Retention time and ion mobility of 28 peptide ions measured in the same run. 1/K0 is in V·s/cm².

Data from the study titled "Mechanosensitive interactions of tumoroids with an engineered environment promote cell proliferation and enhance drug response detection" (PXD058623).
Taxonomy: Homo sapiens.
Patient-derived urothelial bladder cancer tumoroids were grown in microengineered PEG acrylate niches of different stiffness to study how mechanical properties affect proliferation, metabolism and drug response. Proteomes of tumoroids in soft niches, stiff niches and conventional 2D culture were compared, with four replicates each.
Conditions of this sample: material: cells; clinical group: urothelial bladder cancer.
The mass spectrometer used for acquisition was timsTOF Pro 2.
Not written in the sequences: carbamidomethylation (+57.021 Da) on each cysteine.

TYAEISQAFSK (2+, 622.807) RT 24.9 min; 1/K0 = 0.901
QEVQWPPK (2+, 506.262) RT 20.9 min; 1/K0 = 0.823
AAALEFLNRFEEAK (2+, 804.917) RT 34.5 min; 1/K0 = 1.090
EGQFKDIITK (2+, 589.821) RT 17.3 min; 1/K0 = 0.878
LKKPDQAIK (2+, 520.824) RT 6.3 min; 1/K0 = 0.841
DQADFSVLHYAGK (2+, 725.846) RT 27.0 min; 1/K0 = 0.941
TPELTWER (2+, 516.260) RT 23.1 min; 1/K0 = 0.813
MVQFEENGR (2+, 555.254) RT 15.2 min; 1/K0 = 0.822
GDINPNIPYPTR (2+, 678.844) RT 23.7 min; 1/K0 = 0.924
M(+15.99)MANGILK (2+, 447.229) RT 16.0 min; 1/K0 = 0.782
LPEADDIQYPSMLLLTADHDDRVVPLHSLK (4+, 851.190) RT 37.3 min; 1/K0 = 1.041
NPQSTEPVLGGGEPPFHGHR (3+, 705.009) RT 17.3 min; 1/K0 = 0.861
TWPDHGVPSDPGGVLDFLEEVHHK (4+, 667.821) RT 37.6 min; 1/K0 = 0.929
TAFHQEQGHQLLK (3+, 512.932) RT 10.6 min; 1/K0 = 0.783
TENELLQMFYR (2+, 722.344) RT 39.2 min; 1/K0 = 0.942
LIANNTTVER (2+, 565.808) RT 11.4 min; 1/K0 = 0.841
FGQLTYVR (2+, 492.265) RT 22.2 min; 1/K0 = 0.820
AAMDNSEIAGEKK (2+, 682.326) RT 8.2 min; 1/K0 = 0.942
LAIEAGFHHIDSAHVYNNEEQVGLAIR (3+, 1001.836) RT 29.7 min; 1/K0 = 1.072
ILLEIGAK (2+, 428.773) RT 25.5 min; 1/K0 = 0.759
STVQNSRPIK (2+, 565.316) RT 6.0 min; 1/K0 = 0.845
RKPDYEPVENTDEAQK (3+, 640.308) RT 8.6 min; 1/K0 = 0.819
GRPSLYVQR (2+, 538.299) RT 11.4 min; 1/K0 = 0.844
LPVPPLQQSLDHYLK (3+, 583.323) RT 35.1 min; 1/K0 = 0.841
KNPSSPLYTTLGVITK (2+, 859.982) RT 31.6 min; 1/K0 = 1.072
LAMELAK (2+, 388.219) RT 14.9 min; 1/K0 = 0.776
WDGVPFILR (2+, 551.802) RT 38.9 min; 1/K0 = 0.844
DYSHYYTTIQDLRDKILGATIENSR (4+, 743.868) RT 40.0 min; 1/K0 = 0.906